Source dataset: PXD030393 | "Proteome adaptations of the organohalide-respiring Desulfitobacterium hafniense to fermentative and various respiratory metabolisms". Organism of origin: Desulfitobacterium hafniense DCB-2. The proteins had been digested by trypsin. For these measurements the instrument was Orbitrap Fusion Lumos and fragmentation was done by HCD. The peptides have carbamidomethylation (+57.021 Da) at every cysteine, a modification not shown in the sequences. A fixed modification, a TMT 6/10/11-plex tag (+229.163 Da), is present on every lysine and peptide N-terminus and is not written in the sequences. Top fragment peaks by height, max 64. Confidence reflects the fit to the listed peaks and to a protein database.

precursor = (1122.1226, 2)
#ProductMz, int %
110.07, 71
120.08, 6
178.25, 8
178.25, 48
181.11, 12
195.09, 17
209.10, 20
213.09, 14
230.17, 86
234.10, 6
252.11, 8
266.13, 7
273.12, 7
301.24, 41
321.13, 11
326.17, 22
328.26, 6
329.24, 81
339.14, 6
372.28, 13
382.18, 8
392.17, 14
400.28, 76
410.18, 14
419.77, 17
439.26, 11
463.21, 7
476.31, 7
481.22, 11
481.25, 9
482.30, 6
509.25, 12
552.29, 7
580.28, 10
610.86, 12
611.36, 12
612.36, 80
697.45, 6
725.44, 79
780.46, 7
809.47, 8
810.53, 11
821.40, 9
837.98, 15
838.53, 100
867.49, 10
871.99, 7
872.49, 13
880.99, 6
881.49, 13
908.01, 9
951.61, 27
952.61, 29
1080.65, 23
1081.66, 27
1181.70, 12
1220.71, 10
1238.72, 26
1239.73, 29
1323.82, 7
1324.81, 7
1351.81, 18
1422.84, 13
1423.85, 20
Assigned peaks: y8 (821.40); b1 (329.24); b2 (400.28); b4 (612.36); b5 (725.44); b6 (838.53); b7 (951.61); b8 (1080.65); b9 (1181.70); b10 (1238.72); b11 (1351.81); b12 (1422.84); b13 2+ (780.46); b16 2+ (880.99); b10-H2O (1220.71); b16-H2O 2+ (871.99); a1 (301.24); a2 (372.28); a5 (697.45); a6 (810.53); a11 (1323.82); int AH-CO (181.11); int HG (195.09); int AH (209.10); int PD (213.09); int HGG (252.11); int AHG (266.13); int GGSA (273.12); int PDL (326.17); int HGGS (339.14); int PDLI (439.26); H immonium (110.07); F immonium (120.08); intact tag (230.17); b16-H2O 2+ isotope (872.49); b7 isotope (952.61); b8 isotope (1081.66); b10 isotope (1239.73); a11 isotope (1324.81); b12 isotope (1423.85)
Top candidate: VAPDLIIETGIAHGGSAVFF [99%]
Formula: C102[13C]4H164N23[15N]O29
Calculated monoisotopic mass: 2242.2201 Da
Mass error: +4.7 ppm
From protein: Cephalosporin hydroxylase (Dhaf_4184, B8FTV0)
Organism: Desulfitobacterium hafniense
Measured neutral mass: 2242.231 Da
Peptide ends: one end was not made by the enzyme